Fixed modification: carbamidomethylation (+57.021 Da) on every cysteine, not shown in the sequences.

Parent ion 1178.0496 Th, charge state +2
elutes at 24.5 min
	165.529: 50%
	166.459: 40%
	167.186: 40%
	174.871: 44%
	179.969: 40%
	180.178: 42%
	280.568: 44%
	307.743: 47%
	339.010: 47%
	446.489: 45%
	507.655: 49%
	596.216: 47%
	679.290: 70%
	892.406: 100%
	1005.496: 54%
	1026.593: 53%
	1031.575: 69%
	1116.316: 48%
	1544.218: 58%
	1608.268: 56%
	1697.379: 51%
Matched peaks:
679.290,y6
892.406,y8
1005.496,y9
Suggested sequence: TNTNTNTNTSTTVIVNSDNDTK - tentative, 60%
Precursor neutral mass: 2354.085 Da

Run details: The biological material was derived from Flavobacterium johnsoniae UW101. The sample: strain: UW101; extract: SDS-PAGE gel bands, trypsin digest. The proteins were cleaved with trypsin. Data were collected on Orbitrap Fusion Lumos.